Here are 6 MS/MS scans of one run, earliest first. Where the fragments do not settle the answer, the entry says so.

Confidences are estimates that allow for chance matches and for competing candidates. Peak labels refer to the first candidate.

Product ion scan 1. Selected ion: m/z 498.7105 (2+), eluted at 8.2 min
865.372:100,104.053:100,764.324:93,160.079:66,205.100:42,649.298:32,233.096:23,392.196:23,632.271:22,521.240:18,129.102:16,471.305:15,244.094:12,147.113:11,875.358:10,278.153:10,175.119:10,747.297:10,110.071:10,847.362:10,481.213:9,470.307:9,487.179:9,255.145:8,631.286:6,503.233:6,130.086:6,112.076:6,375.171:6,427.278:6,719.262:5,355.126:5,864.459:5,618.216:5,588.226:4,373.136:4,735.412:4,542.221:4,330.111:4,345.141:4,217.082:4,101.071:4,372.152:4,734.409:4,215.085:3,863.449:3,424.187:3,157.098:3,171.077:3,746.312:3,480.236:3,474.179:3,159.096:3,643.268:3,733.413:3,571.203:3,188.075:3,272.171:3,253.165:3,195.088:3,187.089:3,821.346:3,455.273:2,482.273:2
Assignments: y1 at 147.113, y2 at 278.153, y3 at 392.196, y4 at 521.240, y5 at 649.298, y6 at 764.324, y7 at 865.372, b2 at 233.096, b6 at 719.262, y1-H2O at 129.102, y1-NH3 at 130.086, y3-NH3 at 375.171, y4-H2O at 503.233, y5-H2O at 631.286, y5-NH3 at 632.271, y6-H2O at 746.312, y6-NH3 at 747.297, y7-H2O at 847.362, y7-H2O++ at 424.187, b2-H2O at 215.085, b3-H2O at 330.111, a2 at 205.100, TD internal at 217.082, DQ internal at 244.094, TDQ internal at 345.141, DQE-H2O internal at 355.126, QEN internal at 372.152, DQE internal at 373.136, DQEN internal at 487.179, Imm-Q at 101.071, Imm-M at 104.053
Putative peptide: MTDQENMK
Confidence in the match: 99%
PTMs: none | Theoretical neutral mass: 995.4052 Da | Protein match: General substrate transporter (Amuc_0419, B2UNE5) | Precursor neutral mass: 995.406 Da | Residues the ladder does not order: none

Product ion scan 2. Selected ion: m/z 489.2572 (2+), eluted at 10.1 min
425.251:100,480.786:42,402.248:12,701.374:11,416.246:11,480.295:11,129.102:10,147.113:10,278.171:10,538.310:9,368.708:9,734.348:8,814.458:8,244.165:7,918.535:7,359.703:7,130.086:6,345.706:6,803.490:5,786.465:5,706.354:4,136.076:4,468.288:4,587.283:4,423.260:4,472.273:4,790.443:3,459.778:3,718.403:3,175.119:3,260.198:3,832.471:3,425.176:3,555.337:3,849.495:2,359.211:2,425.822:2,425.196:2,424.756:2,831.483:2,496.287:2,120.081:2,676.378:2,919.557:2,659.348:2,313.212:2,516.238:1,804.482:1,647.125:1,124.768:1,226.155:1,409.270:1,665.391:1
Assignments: y1 at 147.113, y2 at 244.165, b4 at 516.238, b5 at 587.283, b6 at 734.348, y1-H2O at 129.102, y1-NH3 at 130.086, y2-H2O at 226.155, a6 at 706.354, Imm-F at 120.081
Putative peptide: RTEEAFPK
Confidence in the match: 90%
PTMs: none | Theoretical neutral mass: 976.4978 Da | Protein match: non-specific serine/threonine protein kinase (Amuc_0080, B2ULD6) | Precursor neutral mass: 976.500 Da | Residues the ladder does not order: R1-E4

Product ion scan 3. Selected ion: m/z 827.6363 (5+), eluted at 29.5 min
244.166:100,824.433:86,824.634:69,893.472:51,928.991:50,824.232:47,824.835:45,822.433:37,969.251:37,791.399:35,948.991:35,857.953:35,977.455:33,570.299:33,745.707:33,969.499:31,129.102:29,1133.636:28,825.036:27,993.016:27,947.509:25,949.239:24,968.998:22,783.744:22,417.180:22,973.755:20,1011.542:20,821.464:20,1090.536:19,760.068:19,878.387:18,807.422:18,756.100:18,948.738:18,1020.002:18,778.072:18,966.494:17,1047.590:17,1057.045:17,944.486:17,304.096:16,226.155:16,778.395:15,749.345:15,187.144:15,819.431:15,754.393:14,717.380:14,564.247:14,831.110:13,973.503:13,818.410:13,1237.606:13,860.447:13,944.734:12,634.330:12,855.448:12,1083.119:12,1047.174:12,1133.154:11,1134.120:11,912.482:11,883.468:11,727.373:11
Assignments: y2 at 244.166, y16++ at 822.433, y17++ at 857.953, y18++ at 893.472, y19++ at 928.991, y20++ at 993.016, y21++ at 1057.045, b9++ at 570.299, b10++ at 634.330, b11++ at 727.373, b12++ at 791.399, b13++ at 855.448, b15++ at 947.509, b16++ at 1011.542, b17+++ at 717.380, b18+++ at 760.068, b19+++ at 783.744, b20+++ at 807.422, b21+++ at 831.110, y1-H2O at 129.102, y2-H2O at 226.155, precursor-NH3^5 at 824.232, precursor-NH3^5 isotope at 824.433, precursor-NH3^5 2nd isotope at 824.634, precursor-NH3^5 3rd isotope at 824.835
Putative peptide: RQLNRENLDQWQKLAQQQAAASSSSGLELERPASVPK
Confidence in the match: 90%
PTMs: none | Theoretical neutral mass: 4133.1366 Da | Protein match: Tetratricopeptide TPR_2 repeat protein (Amuc_1943, B2UNP0) | Precursor neutral mass: 4133.145 Da | Residues the ladder does not order: R1-D9, L14-A15, S22-V35, P36-K37

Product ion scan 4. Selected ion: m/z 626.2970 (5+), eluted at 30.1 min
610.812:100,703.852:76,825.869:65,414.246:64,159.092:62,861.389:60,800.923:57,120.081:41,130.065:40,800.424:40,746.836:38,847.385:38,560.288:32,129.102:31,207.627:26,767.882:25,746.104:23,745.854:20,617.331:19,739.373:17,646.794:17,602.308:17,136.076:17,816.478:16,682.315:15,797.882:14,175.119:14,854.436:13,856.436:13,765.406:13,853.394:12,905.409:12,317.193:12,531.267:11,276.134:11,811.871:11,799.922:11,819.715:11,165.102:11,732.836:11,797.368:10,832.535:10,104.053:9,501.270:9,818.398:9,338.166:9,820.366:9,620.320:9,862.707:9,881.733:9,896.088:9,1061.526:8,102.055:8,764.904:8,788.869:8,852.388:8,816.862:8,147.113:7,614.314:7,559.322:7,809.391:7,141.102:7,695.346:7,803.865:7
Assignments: y1 at 175.119, y3 at 317.193, y4 at 414.246, y4++ at 207.627, y9++ at 560.288, y10++ at 610.812, y11++ at 703.852, y12++ at 739.373, y13++ at 767.882, y14++ at 818.398, b10++ at 646.794, b11++ at 682.315, b12++ at 746.836, b14++ at 825.869, b15++ at 861.389, b21+++ at 881.733, b22+++ at 905.409, b14-H2O++ at 816.862, b15-H2O++ at 852.388, Imm-E at 102.055, Imm-F at 120.081, Imm-Y at 136.076, Imm-W at 159.092
Putative peptide: GYRYYGFNRDAETGAWTYREWAPAAR
Confidence in the match: 99%
PTMs: none | Theoretical neutral mass: 3126.4485 Da | Protein match: 1,4-alpha-glucan branching enzyme (Amuc_1751, B2UML3) | Precursor neutral mass: 3126.449 Da | Residues the ladder does not order: G1-D10, Y18-W21

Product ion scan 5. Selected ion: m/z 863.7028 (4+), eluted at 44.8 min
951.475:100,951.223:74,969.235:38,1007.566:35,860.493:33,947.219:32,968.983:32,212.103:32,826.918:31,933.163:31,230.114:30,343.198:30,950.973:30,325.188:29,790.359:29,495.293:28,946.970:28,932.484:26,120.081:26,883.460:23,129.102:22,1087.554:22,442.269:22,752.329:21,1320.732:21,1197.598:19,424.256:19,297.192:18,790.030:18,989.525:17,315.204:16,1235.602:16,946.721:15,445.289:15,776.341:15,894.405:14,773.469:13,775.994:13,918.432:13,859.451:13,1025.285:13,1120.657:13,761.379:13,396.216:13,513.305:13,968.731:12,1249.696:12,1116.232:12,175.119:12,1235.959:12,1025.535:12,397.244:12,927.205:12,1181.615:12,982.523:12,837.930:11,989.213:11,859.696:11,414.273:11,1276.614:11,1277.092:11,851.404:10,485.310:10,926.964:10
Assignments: y1 at 175.119, b15++ at 826.918, b16++ at 883.460, b18++ at 982.523, b24++ at 1276.614, b24+++ at 851.404, precursor-NH3++++ at 859.451, precursor-NH3++++ isotope at 859.696
Putative peptide: RPDELRDELTALGADLVVGEDDGDVVKNTLAR
Confidence in the match: 60%
Precursor neutral mass: 3450.782 Da
Probable second peptide in the scan: AGTLVAPNGWSPEHGPREDGVMHDQQLIAELFSNTIKAAR [z=5] - b3 at 230.114, b4 at 343.198, b5 at 442.269, y4 at 445.289, b6 at 513.305, y7 at 773.469, y8 at 860.493, y9 at 1007.566, y10 at 1120.657, y11 at 1249.696, y12 at 1320.732

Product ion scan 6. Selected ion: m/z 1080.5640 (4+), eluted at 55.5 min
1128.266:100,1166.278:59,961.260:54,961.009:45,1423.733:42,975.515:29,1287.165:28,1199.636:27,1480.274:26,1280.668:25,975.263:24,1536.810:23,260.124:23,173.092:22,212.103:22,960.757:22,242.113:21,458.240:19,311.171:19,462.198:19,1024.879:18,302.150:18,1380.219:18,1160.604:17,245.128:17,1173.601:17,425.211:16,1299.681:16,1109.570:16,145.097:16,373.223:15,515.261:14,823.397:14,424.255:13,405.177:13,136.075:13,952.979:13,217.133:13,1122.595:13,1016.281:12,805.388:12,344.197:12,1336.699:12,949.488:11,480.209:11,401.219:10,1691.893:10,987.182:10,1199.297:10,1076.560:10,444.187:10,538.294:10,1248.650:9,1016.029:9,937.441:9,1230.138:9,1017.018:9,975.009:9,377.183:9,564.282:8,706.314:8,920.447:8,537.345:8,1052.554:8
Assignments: y16++ at 952.979, y17++ at 1017.018, y18++ at 1052.554, y19++ at 1109.570, y20++ at 1173.601, y21++ at 1230.138, y22++ at 1287.165, y23++ at 1336.699, y24++ at 1380.219, y25++ at 1423.733, y25+++ at 949.488, y26++ at 1480.274, y26+++ at 987.182, y27++ at 1536.810, y27+++ at 1024.879, y30++ at 1691.893, y30+++ at 1128.266, y31+++ at 1166.278, y32+++ at 1199.297, y34+++ at 1280.668, y35+++ at 1299.681, b2 at 173.092, b3 at 260.124, b5 at 480.209, b8 at 823.397, b9 at 937.441, y2-NH3 at 245.128, b3-H2O at 242.113, b4-H2O at 405.177, b5-H2O at 462.198, b7-H2O at 706.314, b8-H2O at 805.388, b23-NH3++ at 1199.636, a2 at 145.097, NP internal at 212.103, GPF internal at 302.150, VNP internal at 311.171, PFV internal at 344.197, GPFV internal at 401.219, PNVL internal at 424.255, VNPN internal at 425.211, PFVN internal at 458.240, Imm-Y at 136.075
Putative peptide: TASYGPFVNPNVLLSSVNLQNAKTQEELQSLLERAMNSR
Confidence in the match: 99%
PTMs: none | Theoretical neutral mass: 4318.2016 Da | Protein match: Uncharacterized protein (Amuc_1599, B2ULN2) | Precursor neutral mass: 4318.227 Da | Residues the ladder does not order: T1-A2, P6-F7, P10-V12, T24-R39

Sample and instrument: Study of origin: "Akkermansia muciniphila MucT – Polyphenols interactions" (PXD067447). The origin of the sample is Akkermansia muciniphila ATCC BAA-835. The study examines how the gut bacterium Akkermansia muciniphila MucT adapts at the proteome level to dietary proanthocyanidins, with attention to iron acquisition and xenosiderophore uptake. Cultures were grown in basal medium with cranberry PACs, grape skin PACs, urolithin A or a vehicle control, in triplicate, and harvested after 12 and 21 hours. Protein digestion was performed with trypsin. MS instrument: Orbitrap Exploris 480 | fragmentation: HCD.